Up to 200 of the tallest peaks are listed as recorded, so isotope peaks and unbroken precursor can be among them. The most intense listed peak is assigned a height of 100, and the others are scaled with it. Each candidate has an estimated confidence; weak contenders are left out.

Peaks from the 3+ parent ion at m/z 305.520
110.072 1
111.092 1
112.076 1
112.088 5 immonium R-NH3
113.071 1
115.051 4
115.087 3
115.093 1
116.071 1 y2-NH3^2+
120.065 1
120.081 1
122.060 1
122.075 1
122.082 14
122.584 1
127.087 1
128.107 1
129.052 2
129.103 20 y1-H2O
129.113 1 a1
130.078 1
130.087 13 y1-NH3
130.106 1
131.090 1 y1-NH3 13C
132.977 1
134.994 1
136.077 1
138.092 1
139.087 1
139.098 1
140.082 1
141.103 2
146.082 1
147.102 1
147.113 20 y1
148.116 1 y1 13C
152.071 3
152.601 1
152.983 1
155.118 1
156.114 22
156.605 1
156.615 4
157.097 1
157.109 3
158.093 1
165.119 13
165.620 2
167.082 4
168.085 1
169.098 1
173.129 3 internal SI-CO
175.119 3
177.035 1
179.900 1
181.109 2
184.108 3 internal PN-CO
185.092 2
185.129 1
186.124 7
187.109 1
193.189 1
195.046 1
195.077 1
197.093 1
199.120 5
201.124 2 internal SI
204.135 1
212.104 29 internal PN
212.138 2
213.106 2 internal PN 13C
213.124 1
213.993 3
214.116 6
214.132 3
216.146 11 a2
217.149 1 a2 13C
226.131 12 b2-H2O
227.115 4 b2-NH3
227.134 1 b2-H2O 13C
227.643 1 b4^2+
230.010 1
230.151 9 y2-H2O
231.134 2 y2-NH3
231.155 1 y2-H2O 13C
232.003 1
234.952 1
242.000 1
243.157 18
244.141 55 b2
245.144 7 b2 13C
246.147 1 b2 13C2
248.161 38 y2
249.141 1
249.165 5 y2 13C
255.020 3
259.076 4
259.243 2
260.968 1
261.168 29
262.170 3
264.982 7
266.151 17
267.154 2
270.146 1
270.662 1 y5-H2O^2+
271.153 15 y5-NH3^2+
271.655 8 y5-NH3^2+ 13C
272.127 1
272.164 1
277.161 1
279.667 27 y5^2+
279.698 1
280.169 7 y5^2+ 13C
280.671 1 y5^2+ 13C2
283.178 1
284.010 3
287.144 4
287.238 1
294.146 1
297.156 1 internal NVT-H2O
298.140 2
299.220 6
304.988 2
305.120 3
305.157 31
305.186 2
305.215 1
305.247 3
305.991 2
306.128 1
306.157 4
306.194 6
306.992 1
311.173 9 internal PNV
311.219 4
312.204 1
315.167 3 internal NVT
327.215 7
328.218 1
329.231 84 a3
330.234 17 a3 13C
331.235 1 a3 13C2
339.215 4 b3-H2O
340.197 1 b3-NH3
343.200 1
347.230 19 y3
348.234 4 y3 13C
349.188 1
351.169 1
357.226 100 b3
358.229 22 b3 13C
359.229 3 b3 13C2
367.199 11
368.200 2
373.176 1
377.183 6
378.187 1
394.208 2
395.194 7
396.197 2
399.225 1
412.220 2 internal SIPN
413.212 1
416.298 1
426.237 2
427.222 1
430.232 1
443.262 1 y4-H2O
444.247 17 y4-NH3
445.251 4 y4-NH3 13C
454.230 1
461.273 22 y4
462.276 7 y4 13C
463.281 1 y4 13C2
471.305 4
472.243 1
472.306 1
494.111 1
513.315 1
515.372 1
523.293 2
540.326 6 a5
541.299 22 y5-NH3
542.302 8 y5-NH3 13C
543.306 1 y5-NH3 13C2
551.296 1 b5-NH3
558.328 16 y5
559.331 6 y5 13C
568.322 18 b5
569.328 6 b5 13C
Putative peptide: RSIPNVTK [very high, 99%]
Chemical formula: C39H71N13O12; Matched intensity: 66%; Protein match: Inhibitory synaptic factor 2A (INSYN2A, Q6ZSG2); Location: 94-101; Precursor neutral mass: 913.538 Da; Order taken from the database: R1-S2

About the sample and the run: Species of origin: Homo sapiens. Digest: trypsin. The experiment used HCD for fragmentation.